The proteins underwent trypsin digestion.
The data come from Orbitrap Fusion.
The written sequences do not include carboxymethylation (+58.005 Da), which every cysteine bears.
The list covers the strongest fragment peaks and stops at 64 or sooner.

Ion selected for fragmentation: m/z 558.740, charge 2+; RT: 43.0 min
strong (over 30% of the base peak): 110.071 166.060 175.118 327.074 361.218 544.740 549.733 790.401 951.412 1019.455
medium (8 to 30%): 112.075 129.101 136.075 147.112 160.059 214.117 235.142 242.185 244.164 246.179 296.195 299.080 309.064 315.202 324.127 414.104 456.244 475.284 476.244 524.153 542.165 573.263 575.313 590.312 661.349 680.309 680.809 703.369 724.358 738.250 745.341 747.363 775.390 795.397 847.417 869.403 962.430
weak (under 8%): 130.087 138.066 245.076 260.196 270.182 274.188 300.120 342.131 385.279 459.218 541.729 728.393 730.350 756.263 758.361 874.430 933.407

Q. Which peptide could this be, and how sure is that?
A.
1. (+27.99)-HCSQVDSVR - 90%

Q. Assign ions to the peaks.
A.
- precursor-H2O++, 549.733
- y7, 790.401
- b1, 166.060
- y8, 951.412
- immonium H, 110.071
- y3, 361.218
- b2, 327.074
- y1, 175.118
- y5, 575.313
- y6, 703.369
- y4, 476.244
- a2, 299.080
- b2-H2O, 309.064
- b4-H2O, 524.153
- b4, 542.165
- b3, 414.104
- b6-H2O, 738.250
- y2, 274.188
- b6, 756.263
- a1, 138.066
- y4-NH3, 459.218
- y8-H2O, 933.407

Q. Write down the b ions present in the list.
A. b1, b2, b3, b4 and b6.

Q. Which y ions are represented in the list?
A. y1, y2, y3, y4, y5, y6, y7 and y8.

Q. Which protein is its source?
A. Src substrate cortactin (CTTN, Q14247), residues 111 to 119.